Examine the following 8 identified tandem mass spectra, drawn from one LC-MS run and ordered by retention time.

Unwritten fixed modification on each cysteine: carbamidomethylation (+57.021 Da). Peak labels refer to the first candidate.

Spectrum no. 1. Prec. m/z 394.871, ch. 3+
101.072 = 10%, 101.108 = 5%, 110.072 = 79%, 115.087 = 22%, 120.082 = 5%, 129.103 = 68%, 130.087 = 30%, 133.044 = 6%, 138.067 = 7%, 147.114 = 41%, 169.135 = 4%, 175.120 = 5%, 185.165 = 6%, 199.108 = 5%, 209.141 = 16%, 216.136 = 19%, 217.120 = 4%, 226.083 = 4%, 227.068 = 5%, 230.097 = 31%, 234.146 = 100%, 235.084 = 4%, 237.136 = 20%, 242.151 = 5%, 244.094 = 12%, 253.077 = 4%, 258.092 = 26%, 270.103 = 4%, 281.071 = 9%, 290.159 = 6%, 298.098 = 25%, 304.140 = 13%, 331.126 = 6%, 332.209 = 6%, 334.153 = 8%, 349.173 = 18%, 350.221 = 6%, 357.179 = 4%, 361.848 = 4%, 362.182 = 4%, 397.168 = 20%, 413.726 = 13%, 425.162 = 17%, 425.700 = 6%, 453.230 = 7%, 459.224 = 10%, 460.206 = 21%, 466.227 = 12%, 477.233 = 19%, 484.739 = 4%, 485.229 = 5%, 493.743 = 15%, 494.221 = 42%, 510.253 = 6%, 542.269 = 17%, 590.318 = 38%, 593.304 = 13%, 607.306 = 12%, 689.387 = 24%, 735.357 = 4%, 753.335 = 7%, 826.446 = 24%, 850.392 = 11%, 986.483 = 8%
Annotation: 147.114 y1, 234.146 y2, 349.173 y3, 477.233 y4, 590.318 y5, 689.387 y6, 826.446 y7, 413.726 y7^2, 986.483 y8, 493.743 y8^2, 542.269 y9^2, 361.848 y9^3, 494.221 b4, 129.103 y1-H2O, 130.087 y1-NH3, 216.136 y2-H2O, 217.120 y2-NH3, 459.224 y4-H2O, 460.206 y4-NH3, 484.739 y8-H2O^2, 485.229 y8-NH3^2, 466.227 b8-H2O^2, 169.135 a2, 209.141 int. HV-CO, 230.097 int. PC-CO, 237.136 int. HV, 242.151 int. IQ, 244.094 int. QD, 258.092 int. PC, 270.103 int. CH-CO, 298.098 int. CH, 331.126 int. QDS, 350.221 int. HVI, 357.179 int. IQD, 397.168 int. CHV, 510.253 int. CHVI, 607.306 int. PCHVI, 101.072 imm. Q, 101.108 imm. K, 110.072 imm. H, 133.044 imm. C(cam), 362.182 y9^3+i
Candidates:
- VPCHVIQDSK | 99%
Formula: C50H83N15O16S

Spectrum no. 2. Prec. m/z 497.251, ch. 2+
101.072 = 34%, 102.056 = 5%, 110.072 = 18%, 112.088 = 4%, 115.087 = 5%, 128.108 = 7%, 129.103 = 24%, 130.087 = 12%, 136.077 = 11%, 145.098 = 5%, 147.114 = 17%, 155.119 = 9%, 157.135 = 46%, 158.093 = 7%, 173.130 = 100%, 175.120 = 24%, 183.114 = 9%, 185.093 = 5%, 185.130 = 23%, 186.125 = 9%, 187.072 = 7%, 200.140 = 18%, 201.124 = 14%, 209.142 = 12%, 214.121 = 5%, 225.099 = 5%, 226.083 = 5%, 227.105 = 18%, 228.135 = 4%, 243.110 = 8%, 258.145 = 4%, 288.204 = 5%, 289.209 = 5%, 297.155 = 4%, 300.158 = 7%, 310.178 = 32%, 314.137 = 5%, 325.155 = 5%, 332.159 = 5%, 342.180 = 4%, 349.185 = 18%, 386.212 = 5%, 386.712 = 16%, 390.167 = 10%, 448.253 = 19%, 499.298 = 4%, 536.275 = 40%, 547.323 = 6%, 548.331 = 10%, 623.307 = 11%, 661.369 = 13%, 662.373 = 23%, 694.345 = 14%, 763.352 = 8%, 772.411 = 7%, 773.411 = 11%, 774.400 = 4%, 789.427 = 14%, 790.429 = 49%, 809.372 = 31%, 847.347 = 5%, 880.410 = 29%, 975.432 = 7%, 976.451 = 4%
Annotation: 147.114 y1, 310.178 y2, 536.275 y4, 623.307 y5, 694.345 y6, 809.372 y7, 880.410 y8, 185.130 b2, 300.158 b3, 129.103 y1-H2O, 130.087 y1-NH3, 157.135 a2, 314.137 int. SPE, 390.167 int. PEY, 102.056 imm. E, 136.077 imm. Y
Candidates:
- IADASPEYK | 99%
Formula: C44H68N10O16

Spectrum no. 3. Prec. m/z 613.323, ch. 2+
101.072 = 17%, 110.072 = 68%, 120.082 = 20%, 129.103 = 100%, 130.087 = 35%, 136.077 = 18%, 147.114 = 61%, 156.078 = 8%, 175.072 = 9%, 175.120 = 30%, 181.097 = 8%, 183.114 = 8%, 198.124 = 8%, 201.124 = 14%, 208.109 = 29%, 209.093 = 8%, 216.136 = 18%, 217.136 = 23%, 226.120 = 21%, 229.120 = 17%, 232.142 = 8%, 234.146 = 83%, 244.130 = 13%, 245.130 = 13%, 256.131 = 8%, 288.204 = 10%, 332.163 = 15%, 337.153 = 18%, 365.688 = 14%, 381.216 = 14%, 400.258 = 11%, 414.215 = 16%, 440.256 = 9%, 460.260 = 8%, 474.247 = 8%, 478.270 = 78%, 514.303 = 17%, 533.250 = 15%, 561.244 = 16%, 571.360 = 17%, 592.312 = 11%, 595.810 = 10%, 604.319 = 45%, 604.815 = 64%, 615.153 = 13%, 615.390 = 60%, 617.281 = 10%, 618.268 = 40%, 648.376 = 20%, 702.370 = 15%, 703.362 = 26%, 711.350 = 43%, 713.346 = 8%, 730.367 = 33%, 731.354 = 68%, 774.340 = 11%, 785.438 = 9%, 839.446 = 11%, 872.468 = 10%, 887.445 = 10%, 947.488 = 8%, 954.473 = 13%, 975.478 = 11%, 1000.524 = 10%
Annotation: 147.114 y1, 234.146 y2, 381.216 y3, 478.270 y4, 648.376 y6, 785.438 y7, 872.468 y8, 1000.524 y9, 226.120 b2, 129.103 y1-H2O, 130.087 y1-NH3, 216.136 y2-H2O, 460.260 y4-H2O, 208.109 b2-H2O, 209.093 b2-NH3, 337.153 b3-NH3, 561.244 b5-NH3, 617.281 b6-H2O, 618.268 b6-NH3, 730.367 b7-H2O, 731.354 b7-NH3, 365.688 b7-H2O^2, 414.215 b8-H2O^2, 975.478 b9-NH3, 101.072 a1, 198.124 a2, 604.319 precursor-H2O^2, 604.815 precursor-NH3^2, 217.136 int. PF-CO, 245.130 int. PF, 332.163 int. PFS, 110.072 imm. H, 120.082 imm. F
Candidates:
- QPQSHGLPFSK | 99%
Formula: C55H84N16O16

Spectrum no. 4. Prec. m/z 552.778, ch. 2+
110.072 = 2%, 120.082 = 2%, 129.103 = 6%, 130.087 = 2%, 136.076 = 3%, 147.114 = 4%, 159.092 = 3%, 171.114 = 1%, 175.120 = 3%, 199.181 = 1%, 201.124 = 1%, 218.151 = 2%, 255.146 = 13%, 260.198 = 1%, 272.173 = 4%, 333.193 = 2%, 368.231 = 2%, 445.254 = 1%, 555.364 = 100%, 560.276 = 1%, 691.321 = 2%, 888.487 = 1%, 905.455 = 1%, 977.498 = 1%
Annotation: 175.120 y1, 445.254 y4, 560.276 y5, 691.321 y6, 905.455 y8
Candidates:
- QATLMDAAQR | 90%
Formula: C44H77N15O16S

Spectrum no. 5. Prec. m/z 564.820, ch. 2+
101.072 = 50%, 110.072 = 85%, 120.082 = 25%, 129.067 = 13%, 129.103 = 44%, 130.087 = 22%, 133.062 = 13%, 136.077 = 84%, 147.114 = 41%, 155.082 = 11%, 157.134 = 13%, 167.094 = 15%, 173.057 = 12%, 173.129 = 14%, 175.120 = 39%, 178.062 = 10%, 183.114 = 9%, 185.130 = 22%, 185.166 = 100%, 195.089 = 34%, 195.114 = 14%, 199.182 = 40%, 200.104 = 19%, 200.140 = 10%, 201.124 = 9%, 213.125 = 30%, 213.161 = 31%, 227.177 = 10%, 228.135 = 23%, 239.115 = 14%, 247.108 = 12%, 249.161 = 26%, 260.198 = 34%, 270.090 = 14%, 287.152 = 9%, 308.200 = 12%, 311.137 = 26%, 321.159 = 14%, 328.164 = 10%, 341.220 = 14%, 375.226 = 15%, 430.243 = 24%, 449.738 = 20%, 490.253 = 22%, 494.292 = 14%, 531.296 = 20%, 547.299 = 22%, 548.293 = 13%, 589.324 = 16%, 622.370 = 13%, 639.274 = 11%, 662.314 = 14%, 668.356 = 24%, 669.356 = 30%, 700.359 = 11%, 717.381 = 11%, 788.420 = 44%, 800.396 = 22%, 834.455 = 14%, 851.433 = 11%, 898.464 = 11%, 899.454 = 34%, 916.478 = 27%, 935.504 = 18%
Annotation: 147.114 y1, 260.198 y2, 375.226 y3, 490.253 y4, 589.324 y5, 717.381 y6, 788.420 y7, 916.478 y8, 213.161 b2, 341.220 b3, 129.103 y1-H2O, 130.087 y1-NH3, 700.359 y6-NH3, 898.464 y8-H2O, 899.454 y8-NH3, 449.738 y8-H2O^2, 851.433 b8-H2O, 185.166 a2, 328.164 int. QAQ, 101.072 imm. Q
Candidates:
- IVQAQVDDLK | 99%
Formula: C49H85N13O17

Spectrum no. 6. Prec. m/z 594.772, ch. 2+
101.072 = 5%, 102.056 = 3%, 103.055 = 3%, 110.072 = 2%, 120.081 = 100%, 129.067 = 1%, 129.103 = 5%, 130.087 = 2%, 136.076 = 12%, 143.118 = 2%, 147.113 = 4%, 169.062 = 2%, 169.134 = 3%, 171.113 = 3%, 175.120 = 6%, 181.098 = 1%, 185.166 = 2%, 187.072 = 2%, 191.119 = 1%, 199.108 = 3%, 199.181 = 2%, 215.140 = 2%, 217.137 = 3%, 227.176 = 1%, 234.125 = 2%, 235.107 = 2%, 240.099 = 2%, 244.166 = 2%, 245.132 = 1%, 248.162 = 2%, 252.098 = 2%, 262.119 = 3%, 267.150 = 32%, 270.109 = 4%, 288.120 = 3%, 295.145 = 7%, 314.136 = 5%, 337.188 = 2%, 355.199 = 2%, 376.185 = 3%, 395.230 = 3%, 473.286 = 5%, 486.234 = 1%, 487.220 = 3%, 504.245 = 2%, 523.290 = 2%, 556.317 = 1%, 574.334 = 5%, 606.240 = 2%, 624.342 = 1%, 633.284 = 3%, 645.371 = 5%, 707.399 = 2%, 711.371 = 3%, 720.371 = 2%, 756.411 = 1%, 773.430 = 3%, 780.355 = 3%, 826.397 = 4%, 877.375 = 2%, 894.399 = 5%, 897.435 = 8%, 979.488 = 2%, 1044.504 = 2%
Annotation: 147.113 y1, 376.185 y3, 504.245 y4, 633.284 y5, 780.355 y6, 894.399 y7, 295.145 b2, 129.103 y1-H2O, 130.087 y1-NH3, 486.234 y4-H2O, 487.220 y4-NH3, 877.375 y7-NH3, 267.150 a2, 234.125 int. FN-CO, 262.119 int. FN, 101.072 imm. Q, 102.056 imm. E, 120.081 imm. F
Candidates:
- FFNFEQNDK | 99%
Formula: C55H73N13O17
Probable co-eluting peptide: EGTIPTDYEQATGLQR/3 at m/z 593.63, with 175.120 y1, 187.072 b2, 288.120 b3, 473.286 y4, 574.334 y5, 645.371 y6, 773.430 y7

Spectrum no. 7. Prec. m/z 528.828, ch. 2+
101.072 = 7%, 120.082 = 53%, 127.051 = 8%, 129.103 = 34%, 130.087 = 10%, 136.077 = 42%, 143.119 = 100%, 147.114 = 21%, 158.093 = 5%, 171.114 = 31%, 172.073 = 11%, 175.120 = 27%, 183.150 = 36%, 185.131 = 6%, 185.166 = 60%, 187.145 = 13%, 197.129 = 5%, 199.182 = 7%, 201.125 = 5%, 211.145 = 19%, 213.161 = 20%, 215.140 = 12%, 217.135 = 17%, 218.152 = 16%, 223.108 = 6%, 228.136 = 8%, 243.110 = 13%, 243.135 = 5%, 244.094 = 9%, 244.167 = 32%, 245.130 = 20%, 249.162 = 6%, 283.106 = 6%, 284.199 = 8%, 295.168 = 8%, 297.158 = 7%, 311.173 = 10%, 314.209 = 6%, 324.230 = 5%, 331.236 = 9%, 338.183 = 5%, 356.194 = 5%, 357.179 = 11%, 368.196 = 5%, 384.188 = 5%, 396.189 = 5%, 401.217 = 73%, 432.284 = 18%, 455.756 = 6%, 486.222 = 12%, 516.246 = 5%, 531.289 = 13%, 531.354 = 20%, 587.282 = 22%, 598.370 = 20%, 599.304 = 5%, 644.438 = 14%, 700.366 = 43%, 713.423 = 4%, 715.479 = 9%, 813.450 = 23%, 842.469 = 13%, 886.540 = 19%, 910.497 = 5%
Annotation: 147.114 y1, 218.152 y2, 331.236 y3, 432.284 y4, 531.354 y5, 644.438 y6, 715.479 y7, 886.540 y9, 171.114 b2, 228.136 b3, 129.103 y1-H2O, 130.087 y1-NH3, 201.125 y2-NH3, 314.209 y3-NH3, 396.189 b5-NH3, 143.119 a2, 243.110 int. GNA, 284.199 int. AIV, 356.194 int. LGNA
Candidates:
- GLGNAIVTIAK | 99%
Formula: C47H85N13O14

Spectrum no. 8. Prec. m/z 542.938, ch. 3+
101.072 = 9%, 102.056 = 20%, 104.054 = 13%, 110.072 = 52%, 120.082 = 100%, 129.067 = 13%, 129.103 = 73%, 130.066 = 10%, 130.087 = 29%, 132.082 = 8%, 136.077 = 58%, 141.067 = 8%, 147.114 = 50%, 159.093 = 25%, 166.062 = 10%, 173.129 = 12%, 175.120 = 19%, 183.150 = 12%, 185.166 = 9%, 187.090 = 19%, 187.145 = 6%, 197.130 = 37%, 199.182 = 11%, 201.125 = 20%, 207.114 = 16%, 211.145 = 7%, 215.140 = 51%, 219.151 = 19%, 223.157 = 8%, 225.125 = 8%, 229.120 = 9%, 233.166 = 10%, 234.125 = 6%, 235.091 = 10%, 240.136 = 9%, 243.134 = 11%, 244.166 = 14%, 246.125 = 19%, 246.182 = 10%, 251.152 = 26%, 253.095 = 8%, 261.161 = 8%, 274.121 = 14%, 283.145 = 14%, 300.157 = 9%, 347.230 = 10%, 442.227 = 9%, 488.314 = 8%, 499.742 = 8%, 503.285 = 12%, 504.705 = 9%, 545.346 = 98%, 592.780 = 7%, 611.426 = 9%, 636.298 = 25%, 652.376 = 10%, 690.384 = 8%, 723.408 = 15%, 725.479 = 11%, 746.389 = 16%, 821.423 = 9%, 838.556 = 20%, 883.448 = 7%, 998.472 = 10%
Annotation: 147.114 y1, 246.182 y2, 347.230 y3, 746.389 y6, 883.448 y7, 442.227 y7^2, 998.472 y8, 499.742 y8^2, 592.780 y9^2, 636.298 y10^2, 243.134 b2, 129.103 y1-H2O, 130.087 y1-NH3, 225.125 b2-H2O, 102.056 a1, 215.140 a2, 110.072 imm. H, 120.082 imm. F, 159.093 imm. W
Candidates:
- ELLSWDHDFHTVK | 99%
Formula: C75H107N19O22

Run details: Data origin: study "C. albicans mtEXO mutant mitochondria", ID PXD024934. In terms of species, the sample is from Candida albicans. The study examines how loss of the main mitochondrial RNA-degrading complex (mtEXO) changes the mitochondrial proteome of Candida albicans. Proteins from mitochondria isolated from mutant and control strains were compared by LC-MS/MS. Sample details: material: isolated mitochondria; extract: FASP trypsin digest. The digesting enzyme was trypsin. Instrument = LTQ Orbitrap Elite; fragmentation = HCD.